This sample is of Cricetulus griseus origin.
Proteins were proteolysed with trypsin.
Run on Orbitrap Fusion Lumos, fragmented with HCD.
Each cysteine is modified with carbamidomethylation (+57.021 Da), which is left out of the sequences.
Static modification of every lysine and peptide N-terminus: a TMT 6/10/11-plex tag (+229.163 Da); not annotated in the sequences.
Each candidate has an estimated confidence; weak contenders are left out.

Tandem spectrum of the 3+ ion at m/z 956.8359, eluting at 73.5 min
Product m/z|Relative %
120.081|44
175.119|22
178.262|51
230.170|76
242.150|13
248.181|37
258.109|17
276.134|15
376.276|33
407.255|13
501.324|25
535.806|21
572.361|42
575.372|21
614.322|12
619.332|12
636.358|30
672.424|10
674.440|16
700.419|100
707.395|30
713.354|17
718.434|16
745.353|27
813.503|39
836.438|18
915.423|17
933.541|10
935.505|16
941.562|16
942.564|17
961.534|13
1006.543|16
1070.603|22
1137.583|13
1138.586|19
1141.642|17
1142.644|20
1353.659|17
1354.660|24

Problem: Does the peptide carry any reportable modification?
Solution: None.

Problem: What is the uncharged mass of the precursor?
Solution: 2867.486 Da, calculated as (m/z − 1.00728) × 3.

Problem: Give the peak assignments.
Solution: {"120.08": "Imm-F", "175.12": "y1", "230.17": "tag ion", "242.15": "internal-QL", "258.11": "internal-QE", "276.13": "internal-FQ", "501.32": "b3", "572.36": "b4", "619.33": "y6-NH3", "636.36": "y6", "672.42": "a5", "700.42": "b5", "707.40": "y7", "813.50": "b6", "836.44": "y8", "935.51": "y9", "941.56": "b7", "942.56": "b7 13C", "1006.54": "y10", "1070.60": "b8", "1137.58": "y11", "1141.64": "b9", "1142.64": "b9 13C", "1353.66": "y13", "1354.66": "y13 13C"}

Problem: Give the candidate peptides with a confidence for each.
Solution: ASLAQLQEAFQVTDMAVEAPGGHLR - 99%